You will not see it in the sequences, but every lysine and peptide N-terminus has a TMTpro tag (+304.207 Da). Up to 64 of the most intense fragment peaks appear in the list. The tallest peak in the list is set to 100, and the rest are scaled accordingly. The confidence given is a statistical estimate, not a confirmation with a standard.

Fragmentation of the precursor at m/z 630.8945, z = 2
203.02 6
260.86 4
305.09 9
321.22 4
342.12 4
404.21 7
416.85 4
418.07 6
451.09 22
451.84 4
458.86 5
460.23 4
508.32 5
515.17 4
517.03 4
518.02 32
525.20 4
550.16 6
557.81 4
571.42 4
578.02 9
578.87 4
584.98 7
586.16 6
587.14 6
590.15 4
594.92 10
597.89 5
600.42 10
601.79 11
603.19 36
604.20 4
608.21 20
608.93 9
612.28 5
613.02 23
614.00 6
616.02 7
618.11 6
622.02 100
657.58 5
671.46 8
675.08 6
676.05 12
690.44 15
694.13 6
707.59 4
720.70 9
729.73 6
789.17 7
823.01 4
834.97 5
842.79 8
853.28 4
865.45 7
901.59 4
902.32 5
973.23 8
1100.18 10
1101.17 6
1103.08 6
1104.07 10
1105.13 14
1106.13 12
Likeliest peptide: IEELIAIR (confidence 90%)
Modified residues: only the fixed ones; Elemental formula: C51[13C]7H102N12[15N]2O16; Calculated monoisotopic mass: 1259.7774 Da; Precursor error: -2.3 ppm; Share of listed intensity explained: 23%; Backbone bonds with an ion: 5 of 7; Stretches of unproven order: I7-R8
Peak identities:
- b1, 418.07
- b3, 676.05
- b4, 789.17
- b5, 902.32
- b6, 973.23
- precursor-18^2+, 622.02

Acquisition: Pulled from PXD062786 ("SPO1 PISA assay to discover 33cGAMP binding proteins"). The sample derives from Bacillus phage SPO1. Infected lysate plus ligand (200 µM) heated 48–58 °C; soluble fraction reduced, alkylated, precipitated, trypsin/LysC digested, TMTpro 16-plex labelled, pooled, high-pH fractionated (6); Orbitrap Eclipse with FAIMS, 180-min nanoLC, SPS-MS3 quantification. Sample details: material: phage-infected cell lysate; extract: soluble protein after heat treatment (PISA); multiplexed conditions: buffer control, 3′3′-cGAMP 200 µM, 3′3′-cGG 200 µM; heat gradient 48–58 °C. Peptides were generated by digestion with trypsin. Acquisition: CID on Orbitrap Eclipse. Fragments were measured at unit resolution, so match them within 0.5 m/z.